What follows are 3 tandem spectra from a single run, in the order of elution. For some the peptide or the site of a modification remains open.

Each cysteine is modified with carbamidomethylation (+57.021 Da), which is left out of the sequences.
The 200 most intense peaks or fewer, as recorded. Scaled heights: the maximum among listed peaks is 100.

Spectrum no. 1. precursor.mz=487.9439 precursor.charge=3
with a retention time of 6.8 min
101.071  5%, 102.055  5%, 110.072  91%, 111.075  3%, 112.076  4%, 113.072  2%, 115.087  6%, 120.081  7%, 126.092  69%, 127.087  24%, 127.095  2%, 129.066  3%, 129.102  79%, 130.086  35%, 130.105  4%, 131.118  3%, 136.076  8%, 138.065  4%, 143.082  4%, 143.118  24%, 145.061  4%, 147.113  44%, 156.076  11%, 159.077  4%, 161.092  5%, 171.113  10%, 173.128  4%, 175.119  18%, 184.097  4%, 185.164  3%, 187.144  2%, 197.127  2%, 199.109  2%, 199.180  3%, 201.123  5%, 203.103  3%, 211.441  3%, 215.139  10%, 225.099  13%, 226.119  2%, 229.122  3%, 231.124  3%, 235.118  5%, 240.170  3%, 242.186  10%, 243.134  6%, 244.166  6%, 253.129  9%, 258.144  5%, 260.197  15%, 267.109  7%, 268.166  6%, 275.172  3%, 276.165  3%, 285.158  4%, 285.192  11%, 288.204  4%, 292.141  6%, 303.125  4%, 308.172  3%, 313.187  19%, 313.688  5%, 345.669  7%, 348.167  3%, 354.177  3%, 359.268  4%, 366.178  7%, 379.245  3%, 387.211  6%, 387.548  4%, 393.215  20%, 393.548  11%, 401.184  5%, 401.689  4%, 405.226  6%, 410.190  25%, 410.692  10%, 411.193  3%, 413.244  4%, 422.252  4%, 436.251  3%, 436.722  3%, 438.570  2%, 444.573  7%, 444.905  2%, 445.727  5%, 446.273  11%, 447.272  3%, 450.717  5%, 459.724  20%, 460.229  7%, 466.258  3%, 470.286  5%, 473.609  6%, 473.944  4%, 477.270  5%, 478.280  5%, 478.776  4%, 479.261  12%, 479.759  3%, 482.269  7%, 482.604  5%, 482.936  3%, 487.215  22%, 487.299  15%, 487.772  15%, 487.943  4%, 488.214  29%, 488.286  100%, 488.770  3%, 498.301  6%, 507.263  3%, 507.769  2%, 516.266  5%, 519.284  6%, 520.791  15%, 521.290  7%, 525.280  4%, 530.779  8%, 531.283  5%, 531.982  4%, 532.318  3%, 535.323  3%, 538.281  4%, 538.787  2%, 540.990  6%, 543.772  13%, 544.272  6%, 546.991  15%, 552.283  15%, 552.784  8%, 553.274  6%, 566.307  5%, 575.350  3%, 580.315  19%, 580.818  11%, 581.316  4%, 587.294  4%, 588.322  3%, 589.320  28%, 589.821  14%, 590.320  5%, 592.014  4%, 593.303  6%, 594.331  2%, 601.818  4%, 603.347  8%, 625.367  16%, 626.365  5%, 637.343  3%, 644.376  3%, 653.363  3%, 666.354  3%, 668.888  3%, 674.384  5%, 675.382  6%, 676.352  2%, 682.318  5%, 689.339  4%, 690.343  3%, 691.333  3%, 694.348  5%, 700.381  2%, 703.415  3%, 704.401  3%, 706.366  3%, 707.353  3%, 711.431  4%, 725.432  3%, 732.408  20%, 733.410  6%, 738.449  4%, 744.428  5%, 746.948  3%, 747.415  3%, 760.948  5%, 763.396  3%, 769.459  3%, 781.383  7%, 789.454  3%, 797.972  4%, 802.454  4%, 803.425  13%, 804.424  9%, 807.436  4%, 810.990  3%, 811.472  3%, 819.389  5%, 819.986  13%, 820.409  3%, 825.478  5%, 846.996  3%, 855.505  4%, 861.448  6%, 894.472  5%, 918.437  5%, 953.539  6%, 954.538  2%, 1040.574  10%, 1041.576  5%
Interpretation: LK(carb)HSGASLHEVIK, very likely
Fragment assignments: 110.072 [imm H], 129.102 [y1-H2O+], 147.113 [y1+], 130.086 [y1-NH3+], 589.320 [y11++], 393.215 [y11+++], 313.187 [y5++], 580.315 [y11-H2O++], 625.367 [y5+], 520.791 [y10++], 552.283 [b10++], 260.197 [y2+], 589.821 [y11++ M+1], 543.772 [b10-NH3++], 479.261 [internal LHEV], 285.192 [b2+], 393.548 [y11+++ M+1], 580.818 [y11-H2O++ M+1], 1040.574 [y10+], 242.186 [y2-H2O+], 552.784 [b10++ M+1], 521.290 [y10++ M+1], 366.178 [internal HEV], 482.269 [precursor-NH3+++], 268.166 [b2-NH3+], 593.303 [b11-NH3++], 953.539 [y9+], 544.272 [b10-NH3++ M+1], 405.226 [b3-NH3+], 477.270 [y9++], 626.365 [y5+ M+1], 590.320 [y11++ M+2], 825.478 [y7+], 482.604 [precursor-NH3+++ M+1], 313.688 [y5++ M+1], 1041.576 [y10+ M+1], 102.055 [imm E], 566.307 [b5+], 130.105 [y1-H2O+ M+1], 413.244 [y7++], 359.268 [y3+], 581.316 [y11-H2O++ M+2], 738.449 [y6+], 487.943 [precursor+++], 601.818 [b11++], 422.252 [b3+], 637.343 [b6+], 707.353 [b7-NH3+], 354.177 [b7-NH3++], 111.075 [imm H M+1], 482.936 [precursor-NH3+++ M+2], 666.354 [y12-NH3++], 348.167 [internal HEV-H2O], 706.366 [b7-H2O+], 954.538 [y9+ M+1]

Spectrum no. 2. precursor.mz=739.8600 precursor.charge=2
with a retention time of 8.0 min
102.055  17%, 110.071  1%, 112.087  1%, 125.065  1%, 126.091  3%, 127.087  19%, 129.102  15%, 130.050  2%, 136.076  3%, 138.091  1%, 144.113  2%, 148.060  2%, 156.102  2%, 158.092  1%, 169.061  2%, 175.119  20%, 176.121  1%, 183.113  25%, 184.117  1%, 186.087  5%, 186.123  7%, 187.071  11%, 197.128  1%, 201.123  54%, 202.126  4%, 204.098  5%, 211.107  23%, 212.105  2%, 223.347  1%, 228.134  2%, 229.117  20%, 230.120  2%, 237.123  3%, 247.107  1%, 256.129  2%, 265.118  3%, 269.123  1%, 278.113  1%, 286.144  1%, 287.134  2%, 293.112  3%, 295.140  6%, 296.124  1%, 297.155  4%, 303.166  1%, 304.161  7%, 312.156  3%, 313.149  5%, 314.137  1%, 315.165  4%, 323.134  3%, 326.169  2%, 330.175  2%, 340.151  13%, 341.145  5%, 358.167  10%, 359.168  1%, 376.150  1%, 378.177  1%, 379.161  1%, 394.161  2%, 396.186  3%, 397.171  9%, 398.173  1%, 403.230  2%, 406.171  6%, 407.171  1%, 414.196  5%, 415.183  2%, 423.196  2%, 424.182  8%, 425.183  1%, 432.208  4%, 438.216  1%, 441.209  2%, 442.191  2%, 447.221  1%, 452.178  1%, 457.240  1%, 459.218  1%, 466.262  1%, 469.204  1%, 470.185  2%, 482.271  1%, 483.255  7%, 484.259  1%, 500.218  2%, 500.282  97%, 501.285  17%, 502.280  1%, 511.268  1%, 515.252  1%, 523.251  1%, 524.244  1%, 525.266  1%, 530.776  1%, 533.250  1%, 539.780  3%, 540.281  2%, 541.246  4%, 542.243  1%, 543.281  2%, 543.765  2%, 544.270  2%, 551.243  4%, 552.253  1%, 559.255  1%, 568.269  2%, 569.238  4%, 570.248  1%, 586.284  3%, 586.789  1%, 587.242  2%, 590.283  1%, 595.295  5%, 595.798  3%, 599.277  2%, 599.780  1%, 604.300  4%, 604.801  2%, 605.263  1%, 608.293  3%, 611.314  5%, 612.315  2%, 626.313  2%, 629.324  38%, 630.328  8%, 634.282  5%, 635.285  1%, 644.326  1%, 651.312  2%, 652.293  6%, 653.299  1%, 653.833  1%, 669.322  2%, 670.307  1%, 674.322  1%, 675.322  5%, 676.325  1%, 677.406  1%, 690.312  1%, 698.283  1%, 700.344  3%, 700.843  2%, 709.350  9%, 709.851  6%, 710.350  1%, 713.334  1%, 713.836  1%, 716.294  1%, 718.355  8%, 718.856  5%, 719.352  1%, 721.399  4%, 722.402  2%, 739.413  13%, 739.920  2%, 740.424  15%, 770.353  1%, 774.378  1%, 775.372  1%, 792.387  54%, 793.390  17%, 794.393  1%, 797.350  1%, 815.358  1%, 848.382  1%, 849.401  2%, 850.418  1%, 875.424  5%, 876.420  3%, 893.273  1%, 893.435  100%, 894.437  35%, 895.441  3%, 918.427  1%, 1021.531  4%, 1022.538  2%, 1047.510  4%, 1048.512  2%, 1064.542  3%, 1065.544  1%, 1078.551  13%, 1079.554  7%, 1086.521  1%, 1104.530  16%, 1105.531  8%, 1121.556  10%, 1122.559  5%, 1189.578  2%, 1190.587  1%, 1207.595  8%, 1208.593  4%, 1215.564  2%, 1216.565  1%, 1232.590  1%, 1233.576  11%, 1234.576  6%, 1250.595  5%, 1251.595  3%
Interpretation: EVEGK(carb)TYEPVER, very likely
Fragment assignments: 893.435 [y7+], 500.282 [y4+], 201.123 [a2+], 792.387 [y6+], 629.324 [y5+], 894.437 [y7+ M+1], 211.107 [b2-H2O+], 229.117 [b2+], 175.119 [y1+], 102.055 [a1+], 793.390 [y6+ M+1], 501.285 [y4+ M+1], 1104.530 [y9-NH3+], 340.151 [b3-H2O+], 187.071 [internal EG], 1233.576 [y10-NH3+], 1121.556 [y9+], 397.171 [b4-H2O+], 630.328 [y5+ M+1], 1105.531 [y9-NH3+ M+1], 483.255 [y4-NH3+], 304.161 [y2+], 1234.576 [y10-NH3+ M+1], 1250.595 [y10+], 1122.559 [y9+ M+1], 875.424 [y7-H2O+], 611.314 [y5-H2O+], 1047.510 [y8-NH3+], 202.126 [a2+ M+1], 136.076 [imm Y], 895.441 [y7+ M+2], 265.118 [internal TY], 1251.595 [y10+ M+1], 293.112 [internal YE], 1064.542 [y8+], 237.123 [internal TY-CO], 876.420 [y7-H2O+ M+1], 586.284 [b5+], 394.161 [internal TYE], 403.230 [y3+], 330.175 [internal GK(carb)T], 415.183 [b4+], 1048.512 [y8-NH3+ M+1], 287.134 [y2-NH3+], 169.061 [internal EG-H2O], 612.315 [y5-H2O+ M+1], 230.120 [b2+ M+1], 326.169 [internal EPV], 568.269 [b5-H2O+], 669.322 [b6-H2O+], 1065.544 [y8+ M+1], 794.393 [y6+ M+2], 447.221 [y7++], 158.092 [y1-NH3+], 670.307 [b6-NH3+], 438.216 [y7-H2O++], 484.259 [y4-NH3+ M+1], 376.150 [internal TYE-H2O], 197.128 [internal PV], 459.218 [internal EGK(carb)T], 774.378 [y6-H2O+], 1232.590 [y10-H2O+], 398.173 [b4-H2O+ M+1], 112.087 [imm R-NH3], 176.121 [y1+ M+1], 457.240 [internal VEGK(carb)], 482.271 [y4-H2O+], 247.107 [internal TY-H2O]

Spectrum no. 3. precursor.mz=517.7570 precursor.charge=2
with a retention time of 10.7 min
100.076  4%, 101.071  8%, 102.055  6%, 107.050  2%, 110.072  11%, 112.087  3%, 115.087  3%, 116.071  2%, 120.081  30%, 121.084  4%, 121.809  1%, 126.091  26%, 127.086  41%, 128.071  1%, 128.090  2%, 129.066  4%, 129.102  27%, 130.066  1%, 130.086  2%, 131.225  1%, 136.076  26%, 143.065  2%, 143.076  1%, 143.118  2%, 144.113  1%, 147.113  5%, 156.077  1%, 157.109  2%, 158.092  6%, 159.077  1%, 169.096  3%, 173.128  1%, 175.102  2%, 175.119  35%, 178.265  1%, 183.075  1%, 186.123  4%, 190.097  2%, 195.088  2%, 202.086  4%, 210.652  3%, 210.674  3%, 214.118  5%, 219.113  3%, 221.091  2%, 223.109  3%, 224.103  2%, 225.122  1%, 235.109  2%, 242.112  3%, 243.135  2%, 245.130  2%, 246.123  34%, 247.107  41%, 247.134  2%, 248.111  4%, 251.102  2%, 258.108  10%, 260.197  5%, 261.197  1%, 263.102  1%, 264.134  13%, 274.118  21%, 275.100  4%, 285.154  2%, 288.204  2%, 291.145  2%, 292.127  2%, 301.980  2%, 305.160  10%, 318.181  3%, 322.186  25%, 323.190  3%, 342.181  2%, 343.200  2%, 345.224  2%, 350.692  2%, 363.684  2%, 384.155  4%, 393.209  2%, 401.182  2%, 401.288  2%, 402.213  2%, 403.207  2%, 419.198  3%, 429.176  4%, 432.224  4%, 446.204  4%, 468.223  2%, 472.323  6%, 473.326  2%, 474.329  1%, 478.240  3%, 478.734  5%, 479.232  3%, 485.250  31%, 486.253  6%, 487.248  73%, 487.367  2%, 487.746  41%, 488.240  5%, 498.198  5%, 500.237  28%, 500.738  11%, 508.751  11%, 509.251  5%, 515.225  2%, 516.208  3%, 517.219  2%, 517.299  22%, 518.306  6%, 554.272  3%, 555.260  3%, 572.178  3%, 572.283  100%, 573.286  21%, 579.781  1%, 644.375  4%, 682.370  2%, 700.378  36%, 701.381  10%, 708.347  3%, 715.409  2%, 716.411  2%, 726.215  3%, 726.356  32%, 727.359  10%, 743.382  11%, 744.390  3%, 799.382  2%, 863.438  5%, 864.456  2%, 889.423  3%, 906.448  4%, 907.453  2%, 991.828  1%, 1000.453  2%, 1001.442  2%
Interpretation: QYK(ac)SYFR with an M+1 precursor, likely / (ac)-QYKSYFR with an M+1 precursor, long shot
Localization is not certain.
Fragment assignments for the first candidate: 572.283 [y4+], 175.119 [y1+], 485.250 [y3+], 120.081 [imm F], 136.076 [imm Y], 126.091 [imm K(ac)-NH3], 322.186 [y2+], 573.286 [y4+ M+1], 274.118 [b2-H2O+], 264.134 [a2+], 305.160 [y2-NH3+], 101.071 [a1+], 486.253 [y3+ M+1], 158.092 [y1-NH3+], 121.084 [imm F M+1], 275.100 [b2-NH3+], 554.272 [y4-H2O+], 112.087 [imm R-NH3], 323.190 [y2+ M+1], 555.260 [y4-NH3+], 468.223 [y3-NH3+], 292.127 [b2+], 143.118 [imm K(ac)], 157.109 [y1-H2O+]

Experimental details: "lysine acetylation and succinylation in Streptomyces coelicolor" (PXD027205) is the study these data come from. The biological material was derived from Streptomyces coelicolor. The digest was prepared with trypsin. Fragmentation by HCD; spectra measured on Q Exactive HF-X.